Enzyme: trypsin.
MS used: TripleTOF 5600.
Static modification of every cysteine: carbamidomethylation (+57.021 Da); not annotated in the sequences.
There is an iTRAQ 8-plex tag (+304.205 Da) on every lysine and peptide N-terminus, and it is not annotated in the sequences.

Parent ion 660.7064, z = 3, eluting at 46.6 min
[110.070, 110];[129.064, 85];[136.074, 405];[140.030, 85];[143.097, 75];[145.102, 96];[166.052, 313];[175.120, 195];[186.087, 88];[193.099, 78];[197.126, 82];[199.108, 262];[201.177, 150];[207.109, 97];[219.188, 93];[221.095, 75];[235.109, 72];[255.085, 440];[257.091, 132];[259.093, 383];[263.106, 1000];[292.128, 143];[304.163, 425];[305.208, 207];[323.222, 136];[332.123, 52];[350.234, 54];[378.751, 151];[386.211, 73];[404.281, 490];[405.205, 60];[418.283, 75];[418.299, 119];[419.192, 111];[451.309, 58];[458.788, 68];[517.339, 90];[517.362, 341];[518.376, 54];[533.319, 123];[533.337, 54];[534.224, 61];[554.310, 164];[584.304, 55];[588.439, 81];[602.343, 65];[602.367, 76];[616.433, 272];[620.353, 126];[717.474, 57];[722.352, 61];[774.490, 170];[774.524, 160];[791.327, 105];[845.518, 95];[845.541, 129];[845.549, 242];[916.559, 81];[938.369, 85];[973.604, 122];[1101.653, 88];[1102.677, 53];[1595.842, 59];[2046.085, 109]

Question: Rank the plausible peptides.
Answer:
1. VLVTGAAGQIGYALVPM[Oxidation] - 0.99

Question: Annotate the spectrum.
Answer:
mz,ion
263.106,y2
404.281,b1
136.074,imm(Y)
517.362,b2
166.052,y1
616.433,b3
199.108,y2-CH4SO
774.490,b5
292.128,int. GYA
845.541,b6
973.604,b8
1101.653,b9
916.559,b7
588.439,a3
717.474,b4

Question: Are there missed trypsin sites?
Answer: The peptide contains none.

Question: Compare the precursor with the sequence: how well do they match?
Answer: Calculated m/z 660.7096 implies an error of -4.8 ppm.

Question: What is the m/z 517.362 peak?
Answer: m/z 517.362 is identified as b2, representing the first 2 residues (VL), charge 1+.

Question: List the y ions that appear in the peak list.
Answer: y1 and y2.